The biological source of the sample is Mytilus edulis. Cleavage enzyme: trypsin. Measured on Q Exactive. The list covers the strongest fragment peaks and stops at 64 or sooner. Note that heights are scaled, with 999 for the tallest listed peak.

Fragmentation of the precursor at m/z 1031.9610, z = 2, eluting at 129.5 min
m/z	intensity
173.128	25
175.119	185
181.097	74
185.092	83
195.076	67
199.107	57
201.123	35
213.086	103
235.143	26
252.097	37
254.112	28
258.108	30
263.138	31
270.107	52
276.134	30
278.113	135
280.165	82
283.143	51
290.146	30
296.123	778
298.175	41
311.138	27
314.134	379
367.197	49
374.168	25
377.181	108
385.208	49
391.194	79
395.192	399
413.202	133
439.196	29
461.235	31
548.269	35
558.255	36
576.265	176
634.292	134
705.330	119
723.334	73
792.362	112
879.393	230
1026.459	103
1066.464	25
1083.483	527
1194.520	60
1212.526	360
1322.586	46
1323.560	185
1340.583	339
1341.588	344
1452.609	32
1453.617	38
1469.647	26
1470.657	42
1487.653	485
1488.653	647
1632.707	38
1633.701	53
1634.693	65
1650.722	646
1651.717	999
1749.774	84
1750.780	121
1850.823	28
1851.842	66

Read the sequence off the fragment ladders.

Converting the precursor at m/z 1031.9610 (2+) to neutral mass gives 2061.907 Da.

The y series is read from the C-terminus and starts from water plus a proton (19.018):
y1 175.119: +156.101 = R
y2 290.146: +115.027 = D
y3 391.194: +101.048 = T
y5 634.292: +243.098 = a gap that could be D + Q, or E + N, or G + W
y6 705.330: +71.038 = A
y7 792.362: +87.032 = S
y8 879.393: +87.031 = S
y9 1026.459: +147.066 = F
y10 1083.483: +57.024 = G
y11 1212.526: +129.043 = E
y12 1340.583: +128.057 = Q
y13 1487.653: +147.070 = F
y14 1650.722: +163.069 = Y
y15 1749.774: +99.052 = V
y16 1850.823: +101.049 = T
Gap from the last y ion to MH+: 212.09 = a gap that could be D + P

Take a proton (1.007) as the start and read the b series from the N-terminus:
b2 213.086: +212.079 = a gap that could be D + P
b3 314.134: +101.048 = T
b4 413.202: +99.068 = V
b5 576.265: +163.063 = Y
b6 723.334: +147.069 = F

Putting the steps together: [212.079 Da]TVYFQEGFSSA[243.098 Da]TDR. This is not a full sequence.

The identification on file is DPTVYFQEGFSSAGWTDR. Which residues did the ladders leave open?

Gap 212.079 -> DP (212.080)
Gap 243.098 -> GW (243.101)
Its calculated mass is 2061.907 Da, and the precursor gives 2061.907.

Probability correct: 99%
Explained peaks: 173.128 [internal-TV-CO], 175.119 [y1+], 181.097 [internal-PT-H2O], 185.092 [a2+], 195.076 [b2-H2O+], 199.107 [internal-PT], 201.123 [internal-TV], 213.086 [b2+], 235.143 [internal-VY-CO], 258.108 [internal-QE], 263.138 [internal-VY], 276.134 [internal-FQ], 280.165 [internal-PTV-H2O], 283.143 [internal-YF-CO], 290.146 [y2+], 296.123 [b3-H2O+], 298.175 [internal-PTV], 311.138 [internal-YF], 314.134 [b3+], 374.168 [y3-NH3+], 385.208 [a4+], 391.194 [y3+], 395.192 [b4-H2O+], 413.202 [b4+], 439.196 [internal-YFQ], 461.235 [internal-PTVY], 548.269 [a5+], 558.255 [b5-H2O+], 576.265 [b5+], 634.292 [y5+], 705.330 [y6+], 723.334 [b6+], 792.362 [y7+], 879.393 [y8+], 1026.459 [y9+], 1066.464 [y10-NH3+], 1083.483 [y10+], 1194.520 [y11-H2O+], 1212.526 [y11+], 1323.560 [y12-NH3+], 1340.583 [y12+], 1341.588 [y12+ isotope], 1487.653 [y13+], 1488.653 [y13+ isotope], 1632.707 [y14-H2O+], 1633.701 [y14-NH3+], 1634.693 [y14-NH3+ isotope], 1650.722 [y14+], 1651.717 [y14+ isotope], 1749.774 [y15+], 1750.780 [y15+ isotope], 1850.823 [y16+]